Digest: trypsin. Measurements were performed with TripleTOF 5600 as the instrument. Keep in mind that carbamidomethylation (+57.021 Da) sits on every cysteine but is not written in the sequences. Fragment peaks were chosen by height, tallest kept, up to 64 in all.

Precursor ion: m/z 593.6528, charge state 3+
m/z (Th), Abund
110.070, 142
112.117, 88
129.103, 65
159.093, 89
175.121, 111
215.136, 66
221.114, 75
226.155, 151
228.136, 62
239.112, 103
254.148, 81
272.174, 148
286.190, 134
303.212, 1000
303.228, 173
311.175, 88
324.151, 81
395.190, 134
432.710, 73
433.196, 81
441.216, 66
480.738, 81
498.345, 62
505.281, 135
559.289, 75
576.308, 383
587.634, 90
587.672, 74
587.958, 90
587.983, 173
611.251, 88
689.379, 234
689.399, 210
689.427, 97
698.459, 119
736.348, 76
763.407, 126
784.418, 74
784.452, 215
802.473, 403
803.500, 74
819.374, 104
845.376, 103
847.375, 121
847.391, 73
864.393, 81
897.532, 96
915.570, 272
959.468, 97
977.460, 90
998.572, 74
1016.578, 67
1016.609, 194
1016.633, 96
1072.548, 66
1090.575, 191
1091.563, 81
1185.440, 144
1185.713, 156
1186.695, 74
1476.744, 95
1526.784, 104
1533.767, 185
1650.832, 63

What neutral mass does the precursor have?
Multiplying (m/z − 1.00728) by 3 gives a neutral mass of 1777.937 Da.

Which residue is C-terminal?
Arginine (R).

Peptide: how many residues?
Length: 15 residues.

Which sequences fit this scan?
INGEWYTIILASDKR (0.99)

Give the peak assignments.
175.12  y1
303.21  y2
505.28  y4
576.31  y5
689.40  y6
802.47  y7
915.57  y8
1016.61  y9
228.14  b2
864.39  b7
977.46  b8
1090.58  b9
1476.74  b13
286.19  y2-NH3
559.29  y5-NH3
784.45  y7-H2O
847.38  b7-NH3
959.47  b8-H2O
1072.55  b9-H2O
587.98  parent-NH3+++
159.09  immonium W